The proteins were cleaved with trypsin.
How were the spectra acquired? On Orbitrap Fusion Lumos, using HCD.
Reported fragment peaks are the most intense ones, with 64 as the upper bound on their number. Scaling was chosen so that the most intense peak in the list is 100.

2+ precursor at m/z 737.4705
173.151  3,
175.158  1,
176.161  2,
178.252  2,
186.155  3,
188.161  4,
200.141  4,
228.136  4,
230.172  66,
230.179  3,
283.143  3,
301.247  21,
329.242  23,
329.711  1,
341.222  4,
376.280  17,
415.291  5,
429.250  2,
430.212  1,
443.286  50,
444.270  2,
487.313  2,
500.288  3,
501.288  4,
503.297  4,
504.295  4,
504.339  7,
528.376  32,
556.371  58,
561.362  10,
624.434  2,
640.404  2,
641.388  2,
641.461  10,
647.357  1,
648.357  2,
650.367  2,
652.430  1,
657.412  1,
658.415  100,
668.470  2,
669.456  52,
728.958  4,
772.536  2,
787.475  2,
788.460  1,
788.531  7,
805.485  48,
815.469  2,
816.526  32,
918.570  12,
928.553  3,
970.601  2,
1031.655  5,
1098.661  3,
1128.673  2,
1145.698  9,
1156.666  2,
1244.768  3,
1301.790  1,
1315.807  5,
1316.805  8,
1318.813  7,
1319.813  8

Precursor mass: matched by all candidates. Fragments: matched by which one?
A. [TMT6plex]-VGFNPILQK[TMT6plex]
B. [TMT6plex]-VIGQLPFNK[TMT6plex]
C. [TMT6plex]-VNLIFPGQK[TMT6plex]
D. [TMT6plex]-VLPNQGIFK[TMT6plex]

Candidate C: [TMT6plex]-VNLIFPGQK[TMT6plex]. b and y ion matches: 6 for A, 4 for B, 16 for C and 4 for D.

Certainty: very high, 99%
Fragment matches: 200.14 -> internal NL-CO | 228.14 -> internal NL | 230.17 -> cleaved tag | 283.14 -> internal PGQ | 301.25 -> a1 | 329.24 -> b1 | 329.71 -> y4^2 | 341.22 -> internal NLI | 376.28 -> y1 | 415.29 -> a2 | 430.21 -> internal FPGQ | 443.29 -> b2 | 487.31 -> y2-NH3 | 504.34 -> y2 | 528.38 -> a3 | 556.37 -> b3 | 561.36 -> y3 | 640.40 -> y4-H2O | 641.39 -> y4-NH3 | 641.46 -> a4 | 652.43 -> b4-NH3 | 658.42 -> y4 | 669.46 -> b4 | 728.96 -> p-NH3^2 | 788.46 -> y5-NH3 | 788.53 -> a5 | 805.49 -> y5 | 816.53 -> b5 | 918.57 -> y6 | 970.60 -> b7 | 1031.66 -> y7 | 1098.66 -> b8 | 1128.67 -> y8-NH3 | 1145.70 -> y8